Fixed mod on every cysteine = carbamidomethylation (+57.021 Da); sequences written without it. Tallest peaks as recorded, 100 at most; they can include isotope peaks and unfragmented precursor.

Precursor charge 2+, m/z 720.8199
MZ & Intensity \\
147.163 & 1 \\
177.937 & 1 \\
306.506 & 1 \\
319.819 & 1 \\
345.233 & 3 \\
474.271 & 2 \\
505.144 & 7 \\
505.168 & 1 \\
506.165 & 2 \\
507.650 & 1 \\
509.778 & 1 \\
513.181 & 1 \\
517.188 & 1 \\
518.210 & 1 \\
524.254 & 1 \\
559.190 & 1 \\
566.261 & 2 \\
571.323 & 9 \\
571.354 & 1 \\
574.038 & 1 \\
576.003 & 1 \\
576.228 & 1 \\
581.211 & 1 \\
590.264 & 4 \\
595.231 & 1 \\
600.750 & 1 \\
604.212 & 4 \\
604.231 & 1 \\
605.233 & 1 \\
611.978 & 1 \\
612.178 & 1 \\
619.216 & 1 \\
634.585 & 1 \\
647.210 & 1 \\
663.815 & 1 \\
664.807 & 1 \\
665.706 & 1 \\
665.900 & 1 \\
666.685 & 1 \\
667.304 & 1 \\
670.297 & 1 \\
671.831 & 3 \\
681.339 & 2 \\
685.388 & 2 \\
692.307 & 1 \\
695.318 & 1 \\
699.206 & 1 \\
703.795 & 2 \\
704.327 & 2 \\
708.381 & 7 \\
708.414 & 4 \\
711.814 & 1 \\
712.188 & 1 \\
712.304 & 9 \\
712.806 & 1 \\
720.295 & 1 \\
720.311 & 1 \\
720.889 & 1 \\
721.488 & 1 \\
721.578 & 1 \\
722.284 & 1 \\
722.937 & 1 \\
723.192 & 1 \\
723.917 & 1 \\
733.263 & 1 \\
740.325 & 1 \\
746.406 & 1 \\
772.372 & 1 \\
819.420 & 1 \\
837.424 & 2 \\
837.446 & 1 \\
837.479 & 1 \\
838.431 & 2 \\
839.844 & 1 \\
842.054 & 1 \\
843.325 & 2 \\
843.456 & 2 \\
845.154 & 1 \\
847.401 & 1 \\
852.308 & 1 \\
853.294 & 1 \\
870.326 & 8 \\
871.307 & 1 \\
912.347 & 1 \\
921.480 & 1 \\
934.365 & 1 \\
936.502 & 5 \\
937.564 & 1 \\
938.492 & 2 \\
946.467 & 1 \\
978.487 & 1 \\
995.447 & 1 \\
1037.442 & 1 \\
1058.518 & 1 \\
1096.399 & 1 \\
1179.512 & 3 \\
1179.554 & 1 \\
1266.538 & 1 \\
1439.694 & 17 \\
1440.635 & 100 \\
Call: NFY[Phospho]VEHPEVAR
Est. probability: 0.99
Modifications: phosphorylation on Y3
Molecular formula: C62H90N17O21P
Calculated mass: 1439.6235 Da
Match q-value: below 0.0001
Protein match: Probable ATP-dependent RNA helicase DDX17 (DDX17, Q92841)
Residues: 133-143
Observed mass: 1439.625 Da
Stretches of unproven order: N1-F2, V9-A10
Marked peaks: 474.271: y4; 505.144: b3; 571.323: y5; 590.264: y9++; 604.212: b4; 619.216: internal-FY[Phospho]VE; 671.831: precursor-H3PO4++; 708.381: y6; 711.814: precursor-H2O++; 712.304: precursor-NH3++; 712.806: precursor-NH3++ isotope; 733.263: b5; 819.420: y7-H2O; 837.424: y7; 852.308: b6-H2O; 853.294: b6-NH3; 870.326: b6; 936.502: y8; 1096.399: b8; 1179.512: y9; 1266.538: b10; 1440.635: precursor

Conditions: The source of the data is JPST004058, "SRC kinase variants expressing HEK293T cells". The biological material was derived from Homo sapiens. Sample details: strain: HEK293T; material: cell lysate; extract: TiO2 phosphopeptide enrichment. Cleaved with trypsin.